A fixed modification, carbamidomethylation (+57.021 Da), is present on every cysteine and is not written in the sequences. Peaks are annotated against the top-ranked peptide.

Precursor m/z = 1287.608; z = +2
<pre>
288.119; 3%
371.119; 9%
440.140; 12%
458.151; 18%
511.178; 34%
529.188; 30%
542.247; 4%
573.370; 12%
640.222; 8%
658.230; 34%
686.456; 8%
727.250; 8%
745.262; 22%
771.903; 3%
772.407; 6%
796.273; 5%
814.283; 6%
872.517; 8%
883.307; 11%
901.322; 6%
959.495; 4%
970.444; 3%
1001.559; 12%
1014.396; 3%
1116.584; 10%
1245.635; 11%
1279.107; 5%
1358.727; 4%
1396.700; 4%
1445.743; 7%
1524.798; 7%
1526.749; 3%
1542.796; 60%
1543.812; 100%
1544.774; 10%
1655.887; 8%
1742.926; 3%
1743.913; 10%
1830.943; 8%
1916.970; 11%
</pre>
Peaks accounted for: 573.370 [y5]; 686.456 [y6 +I]; 872.517 [y8 +GE]; 1001.559 [y9 +E]; 1116.584 [y10 +D]; 1245.635 [y11 +E]; 1445.743 [y13 +SL]; 1542.796 [y14 +P]; 771.903 [y14^2]; 1655.887 [y15 +L]; 1742.926 [y16 +S]; 1916.970 [y18 +SS]; 371.119 [b4]; 458.151 [b5 +S]; 529.188 [b6 +A]; 658.230 [b7 +E]; 745.262 [b8 +S]; 1524.798 [y14-H2O]; 440.140 [b5-H2O]; 511.178 [b6-H2O]; 640.222 [b7-H2O]; 727.250 [b8-H2O]; 814.283 [b9-H2O]; 901.322 [b10-H2O]; 1014.396 [b11-H2O]; 288.119 [internal SAE]; 542.247 [internal PSLED]; 1543.812 [y14 isotope]
Likeliest peptide: TN(-nh3)GDSAESSSLPSLEDEGEIGQLKK, probability 0.70; or something unlisted, probability 0.30

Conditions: The sample analysed here came from Sordaria macrospora. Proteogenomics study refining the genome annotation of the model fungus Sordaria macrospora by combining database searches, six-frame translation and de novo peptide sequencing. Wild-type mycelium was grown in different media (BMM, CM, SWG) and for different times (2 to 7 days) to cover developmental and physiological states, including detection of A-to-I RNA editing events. Sample details: strain: R19027 (wild type); genotype: wild type; genome: PRJNA391581; material: mycelium; time: 7 days; medium: BMM liquid medium; method: trypsin digestion, pH 8. Digestion: trypsin.